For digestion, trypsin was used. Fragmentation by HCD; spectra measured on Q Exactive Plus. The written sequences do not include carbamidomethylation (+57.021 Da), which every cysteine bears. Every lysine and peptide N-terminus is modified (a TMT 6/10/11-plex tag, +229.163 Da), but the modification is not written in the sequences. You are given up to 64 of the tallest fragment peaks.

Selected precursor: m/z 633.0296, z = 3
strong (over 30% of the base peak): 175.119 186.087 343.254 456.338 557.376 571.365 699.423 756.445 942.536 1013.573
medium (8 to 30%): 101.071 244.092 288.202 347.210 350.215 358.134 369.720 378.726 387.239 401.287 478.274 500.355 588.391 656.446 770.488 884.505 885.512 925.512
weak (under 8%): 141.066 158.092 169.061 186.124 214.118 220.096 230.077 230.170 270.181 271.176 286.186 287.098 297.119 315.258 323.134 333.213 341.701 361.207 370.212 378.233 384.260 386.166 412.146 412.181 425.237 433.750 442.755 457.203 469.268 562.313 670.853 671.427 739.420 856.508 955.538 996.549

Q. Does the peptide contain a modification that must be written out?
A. No modification to report.

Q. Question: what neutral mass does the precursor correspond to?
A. (m/z − 1.00728) × 3 = 1896.067 Da.

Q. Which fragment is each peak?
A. Imm-Q = 101.07, y1-NH3 = 158.09, y1 = 175.12, int. QG = 186.09, int. NV-CO = 186.12, int. NV = 214.12, int. DN = 230.08, tag ion = 230.17, int. DQ = 244.09, int. GVL = 270.18, y2-NH3 = 271.18, int. GDN = 287.10, y2 = 288.20, a1 = 315.26, b1 = 343.25, int. AGDN = 358.13, y3-NH3 = 384.26, int. GDNV = 386.17, y3 = 401.29, b2 = 456.34, y4 = 500.36, y5 = 557.38, y11-H2O++ = 562.31, b3 = 571.37, y6 = 656.45, a4 = 671.43, b4 = 699.42, b5-NH3 = 739.42, b5 = 756.45, y7 = 770.49, a6 = 856.51, b6 = 884.51, y8 = 885.51, y9-NH3 = 925.51, y9 = 942.54, b7 = 955.54, y10-NH3 = 996.55, y10 = 1013.57

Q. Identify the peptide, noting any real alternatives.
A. ILDQGQAGDNVGVLLR, confident, 99%

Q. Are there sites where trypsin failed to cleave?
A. No.